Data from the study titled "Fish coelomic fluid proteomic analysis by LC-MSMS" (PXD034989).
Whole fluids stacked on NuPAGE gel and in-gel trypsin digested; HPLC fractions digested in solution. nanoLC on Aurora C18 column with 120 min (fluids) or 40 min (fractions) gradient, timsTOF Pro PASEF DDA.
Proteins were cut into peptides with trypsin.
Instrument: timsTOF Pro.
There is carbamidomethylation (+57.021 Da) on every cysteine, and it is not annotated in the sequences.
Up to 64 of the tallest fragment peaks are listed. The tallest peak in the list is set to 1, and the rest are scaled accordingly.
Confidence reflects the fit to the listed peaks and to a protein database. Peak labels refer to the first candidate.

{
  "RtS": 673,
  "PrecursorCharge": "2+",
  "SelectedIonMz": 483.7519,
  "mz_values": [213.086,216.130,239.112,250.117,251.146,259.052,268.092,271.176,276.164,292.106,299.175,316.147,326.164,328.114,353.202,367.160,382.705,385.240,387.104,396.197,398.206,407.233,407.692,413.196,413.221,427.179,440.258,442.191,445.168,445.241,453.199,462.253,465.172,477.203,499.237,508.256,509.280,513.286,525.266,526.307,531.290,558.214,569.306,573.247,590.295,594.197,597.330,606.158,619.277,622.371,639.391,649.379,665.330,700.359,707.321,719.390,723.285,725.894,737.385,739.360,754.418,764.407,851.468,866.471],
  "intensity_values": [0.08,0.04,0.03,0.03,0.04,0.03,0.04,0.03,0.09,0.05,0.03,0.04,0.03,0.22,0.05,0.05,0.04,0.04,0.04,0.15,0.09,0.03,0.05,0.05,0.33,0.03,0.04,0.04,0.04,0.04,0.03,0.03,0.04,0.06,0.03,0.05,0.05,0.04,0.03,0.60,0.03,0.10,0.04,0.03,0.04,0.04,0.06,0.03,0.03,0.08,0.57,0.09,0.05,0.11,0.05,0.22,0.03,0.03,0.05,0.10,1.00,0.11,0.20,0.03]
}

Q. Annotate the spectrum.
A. y2 (276.164); y3 (413.221); y4 (526.307); y5 (639.391); y6 (754.418); y7 (851.468); b2 (213.086); b3 (328.114); y3-17 (396.197); y4-17 (509.280); y5-17 (622.371); y6-17 (737.385); int HT (239.112)

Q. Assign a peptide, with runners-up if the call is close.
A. DPDILHTR, confident

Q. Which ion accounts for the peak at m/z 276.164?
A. The m/z 276.164 peak is y2, meaning the last 2 residues (TR), charge 1+.

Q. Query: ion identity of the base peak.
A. The annotation at m/z 754.418 is y6, which stands for the last 6 residues (DILHTR), charge 1+.

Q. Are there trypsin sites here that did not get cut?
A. No.